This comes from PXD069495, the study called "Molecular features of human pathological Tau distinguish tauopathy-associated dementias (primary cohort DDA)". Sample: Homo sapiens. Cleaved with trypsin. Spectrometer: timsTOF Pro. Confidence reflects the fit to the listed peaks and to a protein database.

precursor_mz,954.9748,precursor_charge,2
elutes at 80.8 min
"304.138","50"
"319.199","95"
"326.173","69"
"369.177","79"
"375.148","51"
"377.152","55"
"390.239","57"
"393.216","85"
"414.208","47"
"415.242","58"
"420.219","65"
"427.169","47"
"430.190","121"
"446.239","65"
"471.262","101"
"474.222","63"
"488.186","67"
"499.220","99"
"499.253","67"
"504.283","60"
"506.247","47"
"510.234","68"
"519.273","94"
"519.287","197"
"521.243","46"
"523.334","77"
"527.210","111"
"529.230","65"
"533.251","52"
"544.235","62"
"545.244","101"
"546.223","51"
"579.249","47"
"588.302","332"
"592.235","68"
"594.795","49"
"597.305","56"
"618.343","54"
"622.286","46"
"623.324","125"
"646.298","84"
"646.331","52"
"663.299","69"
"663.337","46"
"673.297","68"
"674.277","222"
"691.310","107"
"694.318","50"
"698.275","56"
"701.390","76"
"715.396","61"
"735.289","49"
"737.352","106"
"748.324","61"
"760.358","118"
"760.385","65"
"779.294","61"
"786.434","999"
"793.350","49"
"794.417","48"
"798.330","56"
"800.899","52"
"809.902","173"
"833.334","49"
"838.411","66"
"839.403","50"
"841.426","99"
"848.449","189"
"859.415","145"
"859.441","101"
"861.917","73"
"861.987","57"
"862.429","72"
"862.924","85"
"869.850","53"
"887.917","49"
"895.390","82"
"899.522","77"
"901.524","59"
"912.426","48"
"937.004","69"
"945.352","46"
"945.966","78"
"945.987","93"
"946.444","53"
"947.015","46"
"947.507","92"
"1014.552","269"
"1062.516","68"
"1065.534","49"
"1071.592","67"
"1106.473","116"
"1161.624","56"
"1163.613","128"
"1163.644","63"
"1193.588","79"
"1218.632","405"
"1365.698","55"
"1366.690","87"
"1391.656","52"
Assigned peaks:
y3 +ATK: 319.20
y4 +A: 390.24
y5 +E: 519.27
y6 +V: 618.34
y8 +PA: 786.43
y9 +L: 899.52
y10 +D: 1014.55
y11 +F: 1161.62
y12 +G: 1218.63
y13 +F: 1365.70
y16++ +QDN: 861.92
b4: 430.19
b5 +N: 544.24
b6 +F: 691.31
b7 +G: 748.32
b8 +F: 895.39
b5-NH3: 527.21
b6-H2O: 673.30
b6-NH3: 674.28
b10-NH3: 1106.47
precursor-H2O++: 945.97
precursor-NH3++: 946.44
int(DLP): 326.17
y13 isotope: 1366.69
Possible sequences:
1) VSQDNFGFDLPAVEAATK (very strong)
Mods: none
Chemical formula: C85H129N21O29
Theoretical neutral mass: 1907.9265 Da
Precursor error: +4.5 ppm
Intensity explained: 38%
Backbone bonds with an ion: 12 of 17
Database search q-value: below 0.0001
Protein: Spectrin beta chain, non-erythrocytic 1 (SPTBN1, Q01082)
Residues: 445-462
Organism: Homo sapiens
Precursor neutral mass: 1907.935 Da
Termini: one end was not made by the enzyme
Order taken from the database: V1-S2, Q3-D4, P11-A12, A16-K18